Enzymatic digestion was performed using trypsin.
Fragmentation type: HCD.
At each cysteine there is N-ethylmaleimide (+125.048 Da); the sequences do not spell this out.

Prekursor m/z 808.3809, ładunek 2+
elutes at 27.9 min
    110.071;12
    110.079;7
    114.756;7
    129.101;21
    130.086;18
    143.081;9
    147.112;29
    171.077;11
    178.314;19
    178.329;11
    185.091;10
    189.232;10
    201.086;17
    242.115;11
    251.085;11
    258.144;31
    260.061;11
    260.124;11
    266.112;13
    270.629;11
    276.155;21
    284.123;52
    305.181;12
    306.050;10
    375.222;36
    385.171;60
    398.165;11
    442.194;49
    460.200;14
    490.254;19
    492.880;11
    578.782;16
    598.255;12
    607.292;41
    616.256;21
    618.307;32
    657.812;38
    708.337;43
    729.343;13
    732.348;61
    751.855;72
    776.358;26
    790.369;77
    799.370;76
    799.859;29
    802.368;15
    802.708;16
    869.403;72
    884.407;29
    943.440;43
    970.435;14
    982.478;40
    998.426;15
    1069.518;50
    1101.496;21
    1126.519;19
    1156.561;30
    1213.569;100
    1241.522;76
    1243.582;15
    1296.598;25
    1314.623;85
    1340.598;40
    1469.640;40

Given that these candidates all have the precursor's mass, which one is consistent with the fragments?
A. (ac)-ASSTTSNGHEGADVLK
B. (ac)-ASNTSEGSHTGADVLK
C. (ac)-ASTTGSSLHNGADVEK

Option C: (ac)-ASTTGSSLHNGADVEK.

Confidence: 0.99
What each peak is:
H immonium 110.071
y(1)-H2O 129.101
y(1)-NH3 130.086
y(1) 147.112
b(2) 201.086
y(2)-H2O 258.144
internal TTG 260.124
y(2) 276.155
b(3)-H2O 284.123
y(3) 375.222
b(4)-H2O 385.171
b(5)-H2O 442.194
b(5) 460.200
y(4) 490.254
y(11) 2+ 578.782
y(12) 2+ 607.292
b(7)-H2O 616.256
y(6) 618.307
y(13) 2+ 657.812
y(14) 2+ 708.337
b(8)-H2O 729.343
y(7) 732.348
y(15) 2+ 751.855
parent-H2O 2+ 799.370
parent-NH3 2+ 799.859
y(8) 869.403
b(9) 884.407
y(9) 982.478
y(10) 1069.518
b(12) 1126.519
y(11) 1156.561
y(12) 1213.569
b(13) 1241.522
y(13)-H2O 1296.598
y(13) 1314.623
b(14) 1340.598
b(15) 1469.640